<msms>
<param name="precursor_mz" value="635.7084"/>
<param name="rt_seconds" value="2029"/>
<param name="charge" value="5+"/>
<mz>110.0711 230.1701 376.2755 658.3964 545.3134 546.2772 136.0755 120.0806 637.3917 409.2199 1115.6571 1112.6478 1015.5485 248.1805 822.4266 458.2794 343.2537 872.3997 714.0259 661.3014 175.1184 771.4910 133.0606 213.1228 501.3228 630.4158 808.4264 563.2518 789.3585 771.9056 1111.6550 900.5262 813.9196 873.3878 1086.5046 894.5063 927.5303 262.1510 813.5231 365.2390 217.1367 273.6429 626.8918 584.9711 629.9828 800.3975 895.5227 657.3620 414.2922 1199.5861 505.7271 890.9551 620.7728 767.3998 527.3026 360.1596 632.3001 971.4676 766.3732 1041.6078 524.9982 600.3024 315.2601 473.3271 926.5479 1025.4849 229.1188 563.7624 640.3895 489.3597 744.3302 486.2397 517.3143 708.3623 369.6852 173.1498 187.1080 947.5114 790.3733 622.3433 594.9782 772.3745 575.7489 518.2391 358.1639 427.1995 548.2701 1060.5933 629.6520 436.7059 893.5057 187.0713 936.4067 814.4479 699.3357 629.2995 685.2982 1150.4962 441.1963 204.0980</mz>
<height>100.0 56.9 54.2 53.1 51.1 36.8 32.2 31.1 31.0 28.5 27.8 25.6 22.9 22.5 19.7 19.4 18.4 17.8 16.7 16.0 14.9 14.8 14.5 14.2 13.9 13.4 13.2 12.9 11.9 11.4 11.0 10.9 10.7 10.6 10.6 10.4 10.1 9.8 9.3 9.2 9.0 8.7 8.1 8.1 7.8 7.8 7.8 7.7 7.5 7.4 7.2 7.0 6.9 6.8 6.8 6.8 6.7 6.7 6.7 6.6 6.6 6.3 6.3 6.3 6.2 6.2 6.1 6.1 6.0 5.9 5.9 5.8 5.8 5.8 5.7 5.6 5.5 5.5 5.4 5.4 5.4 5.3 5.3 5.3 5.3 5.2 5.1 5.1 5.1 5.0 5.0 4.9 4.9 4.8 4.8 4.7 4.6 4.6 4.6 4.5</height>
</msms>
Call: [+229.1629]-IDSLLEN[+0.9840]DRQQTHMLDVM[+15.9949]QDHFSR (prob. 80%); [+229.1629]-IDSLLENDRQQ[+0.9840]THMLDVM[+15.9949]QDHFSR (prob. 10%); [+229.1629]-IDSLLENDRQ[+0.9840]QTHMLDVM[+15.9949]QDHFSR (prob. 10%)
Observed mass: 3173.506 Da
Peak identities (best match): [(110.0711, "imm. H"), (120.0806, "imm. F"), (175.1184, "y1"), (229.1188, "LD internal"), (230.1701, "intact tag"), (262.1510, "y2"), (273.6429, "y4(2+)"), (315.2601, "a1"), (343.2537, "b1"), (358.1639, "LEN[+0.9840] internal"), (360.1596, "MLD internal"), (409.2199, "y3"), (458.2794, "b2"), (486.2397, "y8-CH4SO(2+)"), (517.3143, "a3"), (518.2391, "y8(2+)"), (527.3026, "b3-H2O"), (545.3134, "b3"), (546.2772, "y4"), (575.7489, "y9(2+)"), (632.3001, "y10(2+)"), (640.3895, "b4-H2O"), (658.3964, "b4"), (661.3014, "y5"), (714.0259, "b16(3+)"), (771.4910, "b5"), (771.9056, "b11(2+)"), (789.3585, "y6"), (813.9196, "b12-NH3(2+)"), (822.4266, "b12(2+)"), (872.3997, "y7-CH4SO"), (890.9551, "b13(2+)"), (900.5262, "b6"), (936.4067, "y7"), (971.4676, "y8-CH4SO"), (1015.5485, "b7"), (1150.4962, "y9"), (1199.5861, "y10-CH4SO")]

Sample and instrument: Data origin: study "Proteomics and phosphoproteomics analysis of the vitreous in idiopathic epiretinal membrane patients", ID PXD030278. Source species: Homo sapiens. Vitreous lysed with protease and phosphatase inhibitors, acetone-precipitated, trypsin-digested, TMT-labelled, high-pH RP fractionated into 9 fractions, IMAC phosphopeptide enrichment; nanoLC-MS/MS on Orbitrap Exploris 480 with FAIMS, DDA HCD. Recorded for this sample: material: vitreous humor. The protein sample was treated with trypsin for digestion. Spectra were acquired by HCD fragmentation; the instrument was Orbitrap Exploris 480.